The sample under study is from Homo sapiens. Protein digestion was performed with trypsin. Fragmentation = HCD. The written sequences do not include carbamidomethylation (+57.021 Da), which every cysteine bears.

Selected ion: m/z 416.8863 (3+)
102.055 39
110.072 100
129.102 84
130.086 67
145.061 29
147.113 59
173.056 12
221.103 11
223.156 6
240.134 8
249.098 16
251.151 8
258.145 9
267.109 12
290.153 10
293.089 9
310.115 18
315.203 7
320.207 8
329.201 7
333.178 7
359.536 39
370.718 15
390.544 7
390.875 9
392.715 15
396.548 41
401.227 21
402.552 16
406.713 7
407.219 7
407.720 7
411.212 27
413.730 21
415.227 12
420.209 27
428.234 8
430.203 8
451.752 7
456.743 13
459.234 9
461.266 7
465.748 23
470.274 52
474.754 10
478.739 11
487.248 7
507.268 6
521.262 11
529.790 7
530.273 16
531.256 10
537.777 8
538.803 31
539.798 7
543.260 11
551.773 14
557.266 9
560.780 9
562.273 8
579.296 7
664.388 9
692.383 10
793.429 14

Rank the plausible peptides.
[+43.0058]-EHLRIHSGEK (confident, 98%)

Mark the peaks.
147.11 y1, 333.18 y3, 420.21 y4, 557.27 y5, 413.73 y7^2, 470.27 y8^2, 538.80 y9^2, 359.54 y9^3, 173.06 b1, 310.12 b2, 579.30 b4, 290.15 b4^2, 692.38 b5, 415.23 b6^2, 487.25 b8^2, 551.77 b9^2, 129.10 y1-H2O, 130.09 y1-NH3, 258.15 y2-H2O, 461.27 y8-H2O^2, 562.27 b4-NH3, 406.71 b6-NH3^2, 478.74 b8-NH3^2, 543.26 b9-NH3^2, 145.06 a1, 664.39 a5, 411.21 p-NH3^3, 223.16 int. HL-CO, 251.15 int. HL, 102.06 imm E, 110.07 imm H